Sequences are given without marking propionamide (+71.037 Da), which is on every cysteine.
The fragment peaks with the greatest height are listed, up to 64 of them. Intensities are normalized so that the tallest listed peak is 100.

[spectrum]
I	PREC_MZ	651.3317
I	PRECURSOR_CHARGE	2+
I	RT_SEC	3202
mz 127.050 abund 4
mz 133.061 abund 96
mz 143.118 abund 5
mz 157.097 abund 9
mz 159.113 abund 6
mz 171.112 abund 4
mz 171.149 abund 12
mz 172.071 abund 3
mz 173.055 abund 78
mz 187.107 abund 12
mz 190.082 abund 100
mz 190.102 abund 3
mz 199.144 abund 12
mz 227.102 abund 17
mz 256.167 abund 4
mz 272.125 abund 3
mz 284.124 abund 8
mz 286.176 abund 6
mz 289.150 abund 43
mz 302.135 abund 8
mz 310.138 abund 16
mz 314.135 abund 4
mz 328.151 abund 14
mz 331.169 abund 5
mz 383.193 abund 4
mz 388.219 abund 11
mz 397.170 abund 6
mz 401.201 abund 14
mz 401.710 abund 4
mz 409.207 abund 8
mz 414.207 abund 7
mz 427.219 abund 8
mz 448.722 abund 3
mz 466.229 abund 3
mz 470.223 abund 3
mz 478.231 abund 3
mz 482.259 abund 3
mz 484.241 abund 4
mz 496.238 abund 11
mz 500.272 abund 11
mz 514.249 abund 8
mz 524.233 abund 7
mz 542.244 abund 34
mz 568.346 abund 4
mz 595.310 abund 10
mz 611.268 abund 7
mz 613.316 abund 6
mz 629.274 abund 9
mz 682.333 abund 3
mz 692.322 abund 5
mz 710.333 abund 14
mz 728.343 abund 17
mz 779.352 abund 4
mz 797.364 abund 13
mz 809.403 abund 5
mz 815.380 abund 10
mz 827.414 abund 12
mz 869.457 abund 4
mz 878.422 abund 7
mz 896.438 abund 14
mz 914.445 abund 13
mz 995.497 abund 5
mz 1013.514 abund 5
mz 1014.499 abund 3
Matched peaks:
mz,ion
133.06,y1
190.08,y2
289.15,y3
388.22,y4
187.11,b2
514.25,b5
613.32,b6
728.34,b7
815.38,b8
914.45,b9
1013.51,b10
172.07,y2-H2O
173.06,y2-NH3
272.13,y3-NH3
496.24,b5-H2O
595.31,b6-H2O
710.33,b7-H2O
797.36,b8-H2O
896.44,b9-H2O
995.50,b10-H2O
159.11,a2
256.17,a3
157.10,int. VG
171.15,int. VV-CO
199.14,int. VV
227.10,int. PE
284.12,int. VDS-H2O
286.18,int. SVV
302.14,int. VDS
310.14,int. PET-H2O
314.14,int. SPE
328.15,int. PET
401.20,int. VDSV
427.22,int. PETV
542.24,int. PETVD
629.27,int. PETVDS
Putative IDs:
- VSPETVDSVVVGN | confident, 99%
Modifications: none | Chemical formula: C55H92N14O22 | Theoretical neutral mass: 1300.6511 Da | Error: -1.7 ppm | Matched intensity: 82% | Bonds covered: 9 of 12 | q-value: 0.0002 | From protein: 3-ketoacyl-CoA thiolase, mitochondrial (ACAA2, Q3T0R7) | Position in protein: 46-58 | Species: Bos taurus | Measured neutral mass: 1300.649 Da

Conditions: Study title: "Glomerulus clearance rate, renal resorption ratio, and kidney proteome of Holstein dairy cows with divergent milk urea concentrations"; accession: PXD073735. The sample was sourced from Bos taurus. Recorded for this sample: strain: German Holstein; material: kidney cortex and medulla; medium: total mixed ration, 15% crude protein. The digesting enzyme was trypsin. Data were collected on Q Exactive HF.